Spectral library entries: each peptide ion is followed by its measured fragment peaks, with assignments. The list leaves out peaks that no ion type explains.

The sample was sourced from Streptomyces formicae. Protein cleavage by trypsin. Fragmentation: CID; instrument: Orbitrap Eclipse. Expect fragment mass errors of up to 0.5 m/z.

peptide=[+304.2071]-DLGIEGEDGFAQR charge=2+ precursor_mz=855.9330
-----
420.2 (31) b1
533.4 (5) b2
578.3 (96) y5
579.2 (8) y5 iso1
590.3 (11) b3
675.4 (4) a4
693.3 (13) y6
703.5 (16) b4
704.3 (2) b4 iso1
804.3 (3) y7-H2O
832.5 (26) b5
833.4 (3) b5 iso1
846.9 (20) p-H2O 2+
879.4 (23) y8
880.5 (2) y8 iso1
889.5 (2) b6
1008.4 (13) y9
1009.3 (2) y9 iso1
1018.5 (14) b7
1019.4 (2) b7 iso1
1121.4 (5) y10
1133.5 (100) b8
1134.5 (9) b8 iso1
1178.4 (19) y11
1190.6 (5) b9
1291.6 (49) y12
1292.6 (8) y12 iso1
1337.7 (11) b10
1408.6 (6) b11
1536.8 (10) b12
-----
ID confidence: 0.99

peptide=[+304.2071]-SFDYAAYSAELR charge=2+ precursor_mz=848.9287
-----
288.2 (14) y2
392.2 (9) b1
539.4 (5) b2
575.4 (5) y5
654.3 (77) b3
738.3 (11) y6
809.4 (6) y7
817.3 (9) b4
840.1 (20) p-H2O 2+
880.5 (10) y8
888.4 (14) b5
959.5 (21) b6
1043.5 (100) y9
1044.5 (16) y9 iso1
1122.5 (18) b7
1158.5 (13) y10
1209.6 (5) b8
1262.6 (7) b9-H2O
1305.6 (15) y11
1392.7 (8) b10-NH3
1409.7 (49) b10
1410.6 (5) b10 iso1
1522.8 (12) b11
-----
ID confidence: 0.99

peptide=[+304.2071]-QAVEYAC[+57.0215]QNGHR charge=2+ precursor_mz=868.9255
-----
433.2 (48) b1
504.3 (32) b2
575.4 (16) a3
603.4 (42) b3
732.5 (66) b4
733.4 (11) b4 iso1
771.2 (31) y6
781.8 (19) b11 2+
842.4 (28) y7
859.8 (38) p-H2O 2+
966.5 (24) b6
1005.4 (64) y8
1134.5 (85) y9
1135.5 (14) y9 iso1
1233.5 (63) y10
1304.6 (100) y11
1305.5 (14) y11 iso1
1368.6 (16) b9
1562.7 (46) b11
1563.7 (13) b11 iso1
-----
ID confidence: 0.99

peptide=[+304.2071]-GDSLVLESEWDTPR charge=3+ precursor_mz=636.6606
-----
272.1 (49) y2
373.2 (47) y3
374.2 (11) y3 iso1
445.8 (11) y7 2+
488.2 (27) y4
509.8 (63) b7 2+
553.4 (26) b8 2+
566.7 (11) y9 2+
608.8 (43) b9-H2O 2+
617.9 (25) b9 2+
656.3 (17) y5-H2O
674.3 (48) y5
675.4 (9) y5 iso1
677.4 (25) b4
710.8 (20) b10 2+
768.3 (20) b11 2+
776.5 (65) b5
777.4 (12) b5 iso1
803.3 (10) y6
818.9 (100) b12 2+
889.5 (15) b6
890.4 (41) y7
891.3 (10) y7 iso1
1019.5 (16) y8
1114.5 (10) y9-H2O
1234.6 (9) b9
-----
ID confidence: 0.99

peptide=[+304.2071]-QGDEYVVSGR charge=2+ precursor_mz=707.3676
-----
433.3 (21) b1
499.2 (9) y5-H2O
605.4 (71) b3
680.3 (27) y6
698.4 (100) p-H2O 2+
717.3 (15) b4-NH3
734.3 (15) b4
809.5 (89) y7
810.4 (7) y7 iso1
897.5 (24) b5
981.4 (58) y9
996.5 (24) b6
1095.6 (36) b7
1182.5 (15) b8
1239.6 (10) b9
1240.6 (7) b9 iso1
-----
ID confidence: 0.99

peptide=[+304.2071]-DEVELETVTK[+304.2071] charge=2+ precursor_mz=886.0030
-----
420.2 (28) b1
451.3 (30) y1
549.4 (25) b2
552.3 (100) y2
648.3 (16) b3
651.4 (24) y3
752.5 (69) y4
777.4 (89) b4
863.4 (24) y5-H2O
877.0 (48) p-H2O 2+
994.6 (25) y6
995.8 (11) y6 iso1
1019.5 (98) b6
1102.6 (7) b7-H2O
1120.6 (28) b7
1123.7 (35) y7
1201.6 (57) b8-H2O
1202.6 (7) b8-H2O iso1
1219.6 (27) b8
1222.7 (42) y8
1223.7 (6) y8 iso1
1302.7 (12) b9-H2O
1320.7 (54) b9
1351.8 (49) y9
1352.6 (8) y9 iso1
-----
ID confidence: 0.99